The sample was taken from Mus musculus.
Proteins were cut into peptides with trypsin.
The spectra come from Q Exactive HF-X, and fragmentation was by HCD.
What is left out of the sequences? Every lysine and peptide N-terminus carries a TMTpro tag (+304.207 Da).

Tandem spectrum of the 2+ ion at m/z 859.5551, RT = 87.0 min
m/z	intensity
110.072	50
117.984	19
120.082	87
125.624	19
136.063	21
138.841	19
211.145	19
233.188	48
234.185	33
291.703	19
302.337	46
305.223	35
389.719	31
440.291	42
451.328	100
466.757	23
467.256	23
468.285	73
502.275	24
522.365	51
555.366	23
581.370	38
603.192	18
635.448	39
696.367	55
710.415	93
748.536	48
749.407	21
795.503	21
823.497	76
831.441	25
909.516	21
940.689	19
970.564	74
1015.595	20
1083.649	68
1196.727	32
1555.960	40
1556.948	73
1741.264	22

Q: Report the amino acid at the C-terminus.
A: Lysine (K)

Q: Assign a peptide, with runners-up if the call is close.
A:
* YLELFLLAK: 0.99

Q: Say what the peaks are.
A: y1 451.328, y2 522.365, y3 635.448, y4 748.536, b1 468.285, b2 581.370, b3 710.415, b4 823.497, b5 970.564, b6 1083.649, b7 1196.727, a1 440.291, a4 795.503, immonium F 120.082

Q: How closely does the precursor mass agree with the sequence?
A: The error is +16.4 ppm, given a calculated m/z of 859.5410.